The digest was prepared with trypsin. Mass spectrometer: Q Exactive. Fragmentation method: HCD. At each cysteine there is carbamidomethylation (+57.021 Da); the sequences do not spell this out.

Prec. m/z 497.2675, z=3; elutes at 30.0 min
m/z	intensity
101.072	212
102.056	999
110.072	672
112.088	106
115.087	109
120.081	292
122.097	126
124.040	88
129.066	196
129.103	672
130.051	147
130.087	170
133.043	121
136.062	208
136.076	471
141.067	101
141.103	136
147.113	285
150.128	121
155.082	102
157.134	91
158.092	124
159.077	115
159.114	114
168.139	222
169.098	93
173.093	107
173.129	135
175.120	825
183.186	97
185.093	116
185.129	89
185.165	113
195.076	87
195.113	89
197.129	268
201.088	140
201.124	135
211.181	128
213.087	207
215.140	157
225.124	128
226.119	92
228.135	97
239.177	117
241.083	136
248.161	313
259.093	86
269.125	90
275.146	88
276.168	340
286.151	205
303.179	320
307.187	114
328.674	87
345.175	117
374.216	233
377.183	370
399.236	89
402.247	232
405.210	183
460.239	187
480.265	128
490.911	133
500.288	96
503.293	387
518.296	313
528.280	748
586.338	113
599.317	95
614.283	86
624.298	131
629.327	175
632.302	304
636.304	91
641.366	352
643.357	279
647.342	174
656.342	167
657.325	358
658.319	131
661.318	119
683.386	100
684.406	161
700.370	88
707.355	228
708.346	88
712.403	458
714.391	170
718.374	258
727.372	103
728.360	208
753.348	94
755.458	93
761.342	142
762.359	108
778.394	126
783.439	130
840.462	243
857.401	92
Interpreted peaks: 175.120 is y1 | 303.179 is y2 | 402.247 is y3 | 503.293 is y4 | 707.355 is y6 | 778.394 is y7 | 399.236 is b3 | 528.280 is b4 | 641.366 is b5 | 712.403 is b6 | 783.439 is b7 | 840.462 is b8 | 158.092 is y1-NH3 | 286.151 is y2-NH3 | 643.357 is y6-CH4SO | 345.175 is y6-H2O^2+ | 714.391 is y7-CH4SO | 500.288 is a4 | 684.406 is a6 | 101.072 is imm. Q | 102.056 is imm. E | 112.088 is imm. R-NH3
Best match: IREEIAAGM(ox)TVQR
P(correct): 0.99
Alternatives: -
PTMs: oxidation on M9
Monoisotopic mass: 1488.7719 Da
Precursor error: +5.9 ppm
Cleavages seen: 10 of 12
Neutral mass: 1488.781 Da